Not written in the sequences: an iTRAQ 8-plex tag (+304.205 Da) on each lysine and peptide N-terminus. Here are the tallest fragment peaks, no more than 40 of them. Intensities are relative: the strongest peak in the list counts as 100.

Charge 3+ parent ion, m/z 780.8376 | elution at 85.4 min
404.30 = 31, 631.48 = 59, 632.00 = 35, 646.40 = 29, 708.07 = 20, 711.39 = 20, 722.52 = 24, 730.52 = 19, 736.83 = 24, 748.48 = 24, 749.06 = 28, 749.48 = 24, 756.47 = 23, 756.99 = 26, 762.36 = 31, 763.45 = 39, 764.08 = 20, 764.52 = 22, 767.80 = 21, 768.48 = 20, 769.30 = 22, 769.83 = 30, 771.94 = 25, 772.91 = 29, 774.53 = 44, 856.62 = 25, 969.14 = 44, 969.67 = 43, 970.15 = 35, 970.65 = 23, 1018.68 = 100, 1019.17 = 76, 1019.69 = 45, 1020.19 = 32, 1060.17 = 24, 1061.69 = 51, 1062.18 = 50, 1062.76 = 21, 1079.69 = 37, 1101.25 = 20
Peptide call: VVQVVKPHAPLIK
Chance of being right: 99%
Monoisotopic mass: 2339.5185 Da
Precursor mass error: -11.7 ppm
Cleavages seen: 6 of 12
Precursor neutral mass: 2339.491 Da
Matched peaks: 404.30 is b1; 631.48 is b3 or b6 2+; 730.52 is b4; 748.48 is b8 2+; 756.99 is y8 2+; 774.53 is y4; 969.14 is y12 2+; 1079.69 is y7

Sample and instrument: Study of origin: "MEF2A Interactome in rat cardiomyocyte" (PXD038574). Source species: Rattus norvegicus. Anti-Flag magnetic bead IP, acidic elution, trypsin digestion, iTRAQ 6-plex labelling, pooled, C18 desalting and high-pH reversed-phase fractionation; nano-LC C18 on Orbitrap Fusion with SPS-MS3 quantification. Sample details: strain: Sprague Dawley; material: primary neonatal cardiomyocytes; treatment: anti-Flag immunoprecipitation; medium: DMEM/F12 with 10% fetal bovine serum; mixed conditions: 3 Flag-MEF2A transfected and 3 non-transfected control IPs. Proteolytic enzyme: trypsin. These are CID spectra acquired on Orbitrap Fusion. Expect fragment mass errors of up to 0.5 m/z.